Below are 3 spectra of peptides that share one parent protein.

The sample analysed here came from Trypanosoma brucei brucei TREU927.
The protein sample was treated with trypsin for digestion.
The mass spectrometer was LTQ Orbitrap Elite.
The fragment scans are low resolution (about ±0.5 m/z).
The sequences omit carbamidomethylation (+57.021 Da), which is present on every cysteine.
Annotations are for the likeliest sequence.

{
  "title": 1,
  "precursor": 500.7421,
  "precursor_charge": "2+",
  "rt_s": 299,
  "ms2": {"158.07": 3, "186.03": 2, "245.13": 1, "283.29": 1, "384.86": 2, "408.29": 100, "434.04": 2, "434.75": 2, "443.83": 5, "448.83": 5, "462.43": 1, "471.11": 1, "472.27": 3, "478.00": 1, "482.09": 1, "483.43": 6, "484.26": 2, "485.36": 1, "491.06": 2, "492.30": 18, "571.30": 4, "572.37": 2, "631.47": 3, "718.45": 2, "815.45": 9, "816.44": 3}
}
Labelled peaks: 408.29 y6(2+) | 443.83 y7(2+) | 472.27 y3 | 571.30 y4 | 572.37 y4 13C | 815.45 y6 | 816.44 y6 13C
Matches:
1) NAPFVCHR - 99%

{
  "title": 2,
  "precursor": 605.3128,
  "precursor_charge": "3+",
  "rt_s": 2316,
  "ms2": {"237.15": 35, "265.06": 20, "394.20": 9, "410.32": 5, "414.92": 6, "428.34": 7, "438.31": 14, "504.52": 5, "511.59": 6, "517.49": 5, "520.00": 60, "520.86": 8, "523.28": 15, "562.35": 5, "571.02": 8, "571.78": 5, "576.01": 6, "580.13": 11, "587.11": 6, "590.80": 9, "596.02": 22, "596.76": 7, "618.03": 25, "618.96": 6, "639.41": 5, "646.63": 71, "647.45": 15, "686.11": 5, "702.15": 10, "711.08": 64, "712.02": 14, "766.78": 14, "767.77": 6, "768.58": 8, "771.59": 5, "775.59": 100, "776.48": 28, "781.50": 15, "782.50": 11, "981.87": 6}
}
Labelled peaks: 237.15 a2 | 265.06 b2 | 394.20 b3 | 414.92 y6(2+) | 428.34 b8-H2O(2+) | 517.49 y13(3+) | 520.00 y8(2+) | 523.28 b4 | 580.13 b5 | 618.03 y10(2+) | 646.63 y11(2+) | 702.15 y12-H2O(2+) | 711.08 y12(2+) | 766.78 y13-H2O(2+) or y13-NH3(2+) | 775.59 y13(2+)
Matches:
1) TYEEGPVPIHLQQFR - 99%

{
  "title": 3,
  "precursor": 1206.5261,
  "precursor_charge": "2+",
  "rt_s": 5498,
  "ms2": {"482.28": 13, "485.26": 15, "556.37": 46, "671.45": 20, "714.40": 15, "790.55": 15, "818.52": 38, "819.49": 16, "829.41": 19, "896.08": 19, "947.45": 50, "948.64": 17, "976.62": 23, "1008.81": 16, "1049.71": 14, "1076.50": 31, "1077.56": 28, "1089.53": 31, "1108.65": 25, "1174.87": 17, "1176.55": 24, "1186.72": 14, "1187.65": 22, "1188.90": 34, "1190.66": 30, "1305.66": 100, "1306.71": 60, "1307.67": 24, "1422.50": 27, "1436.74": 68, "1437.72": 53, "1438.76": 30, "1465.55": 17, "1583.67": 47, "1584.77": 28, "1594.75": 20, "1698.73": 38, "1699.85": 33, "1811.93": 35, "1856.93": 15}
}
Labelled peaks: 485.26 y3 | 556.37 y4 | 671.45 y5 | 714.40 b6 | 818.52 y6 | 819.49 y6 13C | 829.41 b7 | 947.45 y7 | 948.64 y7 13C | 976.62 b8 | 1076.50 y8 | 1089.53 b9-H2O | 1187.65 y9-NH3 | 1190.66 b10-H2O | 1305.66 y10 | 1306.71 y10 13C | 1436.74 y11 | 1437.72 y11 13C | 1583.67 y12 | 1584.77 y12 13C | 1594.75 b13 | 1698.73 y13 | 1699.85 y13 13C | 1811.93 y14 | 1856.93 b15
Matches:
1) VGEEWLDFMTQEEFDAFYR - 99%

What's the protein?
Uncharacterized protein (Tb06.4M18.770, Q584S1).

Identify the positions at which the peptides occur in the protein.
TYEEGPVPIHLQQFR (140-154), VGEEWLDFMTQEEFDAFYR (365-383), NAPFVCHR (386-393).

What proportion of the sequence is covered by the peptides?
Together they cover 42 out of 924 residues (5%).